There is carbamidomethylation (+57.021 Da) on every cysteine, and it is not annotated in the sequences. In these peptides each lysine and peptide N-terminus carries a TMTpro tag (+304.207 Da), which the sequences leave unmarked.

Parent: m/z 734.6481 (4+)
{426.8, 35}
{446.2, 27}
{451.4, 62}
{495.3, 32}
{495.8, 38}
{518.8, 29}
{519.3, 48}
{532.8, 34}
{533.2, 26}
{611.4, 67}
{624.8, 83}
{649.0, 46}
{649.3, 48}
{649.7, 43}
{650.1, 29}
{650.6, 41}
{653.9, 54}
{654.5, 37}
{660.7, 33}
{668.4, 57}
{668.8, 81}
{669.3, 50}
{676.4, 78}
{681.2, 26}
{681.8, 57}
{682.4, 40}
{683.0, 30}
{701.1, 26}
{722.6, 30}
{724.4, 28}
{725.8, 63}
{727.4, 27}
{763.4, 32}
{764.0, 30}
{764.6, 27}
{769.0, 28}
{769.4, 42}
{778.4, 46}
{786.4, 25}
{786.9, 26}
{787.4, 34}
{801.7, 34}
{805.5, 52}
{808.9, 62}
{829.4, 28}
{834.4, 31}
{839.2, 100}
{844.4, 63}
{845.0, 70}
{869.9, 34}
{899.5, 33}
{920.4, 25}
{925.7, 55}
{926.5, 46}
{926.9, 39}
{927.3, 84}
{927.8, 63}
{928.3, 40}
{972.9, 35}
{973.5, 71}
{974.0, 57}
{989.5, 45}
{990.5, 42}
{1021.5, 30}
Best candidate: KDVLIEFYAPWCGHCK
Probability correct: 0.99
Modifications: only the fixed ones
Calculated monoisotopic mass: 2934.5706 Da
Explained intensity: 15%
Observed mass: 2934.563 Da
Annotation:
{426.8, 35} "none"
{446.2, 27} "none"
{451.4, 62} "y(1)"
{495.3, 32} "none"
{495.8, 38} "none"
{518.8, 29} "none"
{519.3, 48} "none"
{532.8, 34} "none"
{533.2, 26} "b(4)^2"
{611.4, 67} "y(2)"
{624.8, 83} "none"
{649.0, 46} "none"
{649.3, 48} "none"
{649.7, 43} "none"
{650.1, 29} "none"
{650.6, 41} "none"
{653.9, 54} "none"
{654.5, 37} "none"
{660.7, 33} "y(8)^2"
{668.4, 57} "none"
{668.8, 81} "none"
{669.3, 50} "none"
{676.4, 78} "none"
{681.2, 26} "none"
{681.8, 57} "none"
{682.4, 40} "none"
{683.0, 30} "none"
{701.1, 26} "none"
{722.6, 30} "none"
{724.4, 28} "none"
{725.8, 63} "none"
{727.4, 27} "b(7)^2"
{763.4, 32} "none"
{764.0, 30} "none"
{764.6, 27} "none"
{769.0, 28} "none"
{769.4, 42} "none"
{778.4, 46} "none"
{786.4, 25} "none"
{786.9, 26} "none"
{787.4, 34} "none"
{801.7, 34} "none"
{805.5, 52} "y(4)"
{808.9, 62} "b(8)^2"
{829.4, 28} "b(15)^3"
{834.4, 31} "none"
{839.2, 100} "none"
{844.4, 63} "b(9)^2"
{845.0, 70} "none"
{869.9, 34} "none"
{899.5, 33} "none"
{920.4, 25} "none"
{925.7, 55} "none"
{926.5, 46} "none"
{926.9, 39} "none"
{927.3, 84} "none"
{927.8, 63} "none"
{928.3, 40} "none"
{972.9, 35} "none"
{973.5, 71} "none"
{974.0, 57} "none"
{989.5, 45} "none"
{990.5, 42} "none"
{1021.5, 30} "none"

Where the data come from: Source organism: Homo sapiens. The study examines changes in RNA-binding proteins in malignant pleural mesothelioma using orthogonal organic phase separation (OOPS). Interfaces (RNA-bound proteins) and inputs (total proteome) of three patient-derived mesothelioma cell lines and healthy primary control cells grown under standard conditions were TMT-multiplexed and analysed, with each deposited result covering all cell lines. Protease used: trypsin. MS instrument: Orbitrap Fusion Lumos | fragmentation: CID. Low-resolution MS/MS; allow 0.5 m/z on fragment masses.